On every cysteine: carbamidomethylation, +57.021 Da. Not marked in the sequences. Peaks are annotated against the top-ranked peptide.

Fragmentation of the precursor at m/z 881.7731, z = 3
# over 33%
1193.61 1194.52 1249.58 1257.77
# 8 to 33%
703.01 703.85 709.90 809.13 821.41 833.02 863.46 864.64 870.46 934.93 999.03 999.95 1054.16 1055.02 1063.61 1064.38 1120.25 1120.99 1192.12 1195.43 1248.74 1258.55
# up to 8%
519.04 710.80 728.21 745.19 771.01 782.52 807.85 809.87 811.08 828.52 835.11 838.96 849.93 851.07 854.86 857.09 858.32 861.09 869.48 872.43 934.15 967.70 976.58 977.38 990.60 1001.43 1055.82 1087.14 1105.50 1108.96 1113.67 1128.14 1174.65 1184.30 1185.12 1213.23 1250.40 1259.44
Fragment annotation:
y12²⁺	771.01
y13²⁺ +T	821.41
y15²⁺ +LL	934.93
y18²⁺ +LEE	1120.25
y19²⁺ +F	1193.61
y20²⁺ +Q	1257.77
b8	1001.43
b19²⁺	1192.12
y7-NH3	863.46
b7-H2O	870.46
b17-H2O²⁺	1054.16
b20³⁺ or y20-H2O³⁺	833.02
y16²⁺ or b16²⁺	999.03
b20²⁺ or y20-H2O²⁺	1248.74
Rank 1: KQFLEELLTTQCDRFSQEEIK via the M+1 peak [probable]
Matched intensity: 42%
Backbone bonds with an ion: 7 of 20
Measured neutral mass: 2642.297 Da (M+1 peak)

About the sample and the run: The protease here was trypsin. Fragmentation technique: CID. MS2 resolution: low (0.5 m/z tolerance).